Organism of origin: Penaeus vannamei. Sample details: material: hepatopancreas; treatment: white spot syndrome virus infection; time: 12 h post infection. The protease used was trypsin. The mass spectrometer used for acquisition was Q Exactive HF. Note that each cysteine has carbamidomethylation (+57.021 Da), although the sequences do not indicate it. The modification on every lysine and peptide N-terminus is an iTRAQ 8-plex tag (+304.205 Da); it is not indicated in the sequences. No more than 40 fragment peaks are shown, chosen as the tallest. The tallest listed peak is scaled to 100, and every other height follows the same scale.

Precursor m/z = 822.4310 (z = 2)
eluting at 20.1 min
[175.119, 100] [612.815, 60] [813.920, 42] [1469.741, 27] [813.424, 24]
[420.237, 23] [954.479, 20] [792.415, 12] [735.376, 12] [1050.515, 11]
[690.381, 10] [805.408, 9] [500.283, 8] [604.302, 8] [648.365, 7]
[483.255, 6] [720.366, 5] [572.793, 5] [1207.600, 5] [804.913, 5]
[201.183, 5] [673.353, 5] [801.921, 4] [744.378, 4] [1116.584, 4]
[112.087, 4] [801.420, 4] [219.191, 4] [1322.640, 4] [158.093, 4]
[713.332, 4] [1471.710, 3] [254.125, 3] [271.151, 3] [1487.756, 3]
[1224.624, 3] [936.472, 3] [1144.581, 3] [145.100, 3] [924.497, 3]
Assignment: DNRPHGYPLDR 99%
PTMs: only the fixed ones
Theoretical neutral mass: 1642.8483 Da
Precursor mass error: -0.5 ppm
Intensity explained: 82%
Bonds covered: 5 of 10
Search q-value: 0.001
Measured neutral mass: 1642.847 Da
Peaks accounted for: 112.087 immonium R-17, 158.093 y1-17, 175.119 y1, 271.151 internal NR, 420.237 b1, 483.255 y4-17, 500.283 y4, 572.793 b7^2+, 604.302 y10-17^2+, 612.815 y10^2+, 673.353 b3-17, 690.381 b3, 720.366 y6, 735.376 b10^2+, 813.424 prec-18^2+, 813.920 prec-17^2+, 924.497 b5, 936.472 y8-18, 954.479 y8, 1116.584 a7, 1144.581 b7, 1207.600 y10-17, 1224.624 y10, 1469.741 b10